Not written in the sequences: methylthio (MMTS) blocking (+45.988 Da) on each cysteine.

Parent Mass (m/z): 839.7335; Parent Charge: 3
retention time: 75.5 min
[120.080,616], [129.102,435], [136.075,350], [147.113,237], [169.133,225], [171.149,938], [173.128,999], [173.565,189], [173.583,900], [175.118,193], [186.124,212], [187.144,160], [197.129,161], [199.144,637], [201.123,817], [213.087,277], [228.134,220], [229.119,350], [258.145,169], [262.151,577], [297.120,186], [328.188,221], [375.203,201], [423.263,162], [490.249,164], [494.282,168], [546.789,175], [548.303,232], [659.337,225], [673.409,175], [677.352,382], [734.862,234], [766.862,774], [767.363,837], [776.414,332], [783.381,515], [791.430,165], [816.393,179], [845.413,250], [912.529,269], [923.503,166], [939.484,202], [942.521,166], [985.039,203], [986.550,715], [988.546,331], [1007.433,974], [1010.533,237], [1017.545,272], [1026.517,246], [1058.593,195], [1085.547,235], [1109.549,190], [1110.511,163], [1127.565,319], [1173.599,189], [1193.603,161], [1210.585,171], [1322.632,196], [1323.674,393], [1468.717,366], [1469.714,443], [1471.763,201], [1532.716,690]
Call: SICPDDEKIFPVTSYVETATQK [probable]
Elemental formula: C110H173N25O38S2
Precursor mass error: -1.1 ppm
Share of listed intensity explained: 29%
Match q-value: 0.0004
Protein match: Prolactin-induced protein (Sval2, Q99N75)
Position in protein: 119-140
Measured neutral mass: 2516.179 Da
Order not fixed by the main ion series: S1-I2, C3-F10, P11-V12, T18-Q21
Fragment annotation:
[120.080,616] (imm F), [129.102,435] (y1-H2O+), [136.075,350] (imm Y), [147.113,237] (y1+), [169.133,225] (n/a), [171.149,938] (n/a), [173.128,999] (a2+), [173.565,189] (n/a), [173.583,900] (n/a), [175.118,193] (n/a), [186.124,212] (n/a), [187.144,160] (n/a), [197.129,161] (n/a), [199.144,637] (n/a), [201.123,817] (b2+), [213.087,277] (n/a), [228.134,220] (n/a), [229.119,350] (n/a), [258.145,169] (y2-NH3+), [262.151,577] (n/a), [297.120,186] (n/a), [328.188,221] (n/a), [375.203,201] (n/a), [423.263,162] (n/a), [490.249,164] (n/a), [494.282,168] (n/a), [546.789,175] (n/a), [548.303,232] (y5+), [659.337,225] (y6-H2O+), [673.409,175] (n/a), [677.352,382] (y6+), [734.862,234] (n/a), [766.862,774] (n/a), [767.363,837] (n/a), [776.414,332] (y7+), [783.381,515] (n/a), [791.430,165] (n/a), [816.393,179] (n/a), [845.413,250] (n/a), [912.529,269] (n/a), [923.503,166] (n/a), [939.484,202] (y8+), [942.521,166] (n/a), [985.039,203] (n/a), [986.550,715] (n/a), [988.546,331] (n/a), [1007.433,974] (n/a), [1010.533,237] (n/a), [1017.545,272] (n/a), [1026.517,246] (y9+), [1058.593,195] (n/a), [1085.547,235] (n/a), [1109.549,190] (y10-H2O+), [1110.511,163] (y10-NH3+), [1127.565,319] (y10+), [1173.599,189] (n/a), [1193.603,161] (n/a), [1210.585,171] (n/a), [1322.632,196] (n/a), [1323.674,393] (y12+), [1468.717,366] (n/a), [1469.714,443] (n/a), [1471.763,201] (n/a), [1532.716,690] (n/a)

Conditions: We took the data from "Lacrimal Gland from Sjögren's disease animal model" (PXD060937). Sample species: Mus musculus. Sample details: material: lacrimal gland; strain: BALB/c; health: healthy control; time: 38 weeks of age; extract: urea lysate, S-Trap tryptic digest. Cleaved with trypsin. The fragmentation method was HCD, and the measurements were made on Orbitrap Fusion ETD.